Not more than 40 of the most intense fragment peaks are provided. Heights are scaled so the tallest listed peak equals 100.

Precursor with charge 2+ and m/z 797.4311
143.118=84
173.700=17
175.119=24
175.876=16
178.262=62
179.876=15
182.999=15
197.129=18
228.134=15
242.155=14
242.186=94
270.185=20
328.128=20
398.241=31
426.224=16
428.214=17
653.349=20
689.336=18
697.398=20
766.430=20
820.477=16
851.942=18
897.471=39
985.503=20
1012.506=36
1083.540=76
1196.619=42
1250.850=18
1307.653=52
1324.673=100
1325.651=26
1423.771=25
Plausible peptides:
1. [Carbamidomethyl]-LVQLADMLLNHNR (prob. 0.70)
2. another sequence or form (prob. 0.30)
Measured neutral mass: 1592.848 Da
Annotation:
143.118=84 <a1+>
173.700=17 <none>
175.119=24 <y1+>
175.876=16 <none>
178.262=62 <none>
179.876=15 <none>
182.999=15 <none>
197.129=18 <none>
228.134=15 <internal VQ>
242.155=14 <none>
242.186=94 <a2+>
270.185=20 <b2+>
328.128=20 <none>
398.241=31 <b3+>
426.224=16 <y3+>
428.214=17 <internal QLAD>
653.349=20 <y5+>
689.336=18 <none>
697.398=20 <b6+>
766.430=20 <y6+>
820.477=16 <none>
851.942=18 <none>
897.471=39 <y7+>
985.503=20 <none>
1012.506=36 <y8+>
1083.540=76 <y9+>
1196.619=42 <y10+>
1250.850=18 <none>
1307.653=52 <y11-NH3+>
1324.673=100 <y11+>
1325.651=26 <none>
1423.771=25 <y12+>

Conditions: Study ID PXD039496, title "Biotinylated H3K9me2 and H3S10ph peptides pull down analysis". Sample from Mus musculus. Sample details: strain: EGFP-SSC cell line; material: spermatogonial stem cell lysate; time: 48 h differentiation co-culture; extract: biotin-streptavidin peptide pull-down, on-bead digest. The enzyme used for digestion was trypsin. The experiment used Orbitrap Fusion Lumos as its mass spectrometer. The peak lists were processed by MaxQuant, which moves fragments of known charge to their 1+ m/z.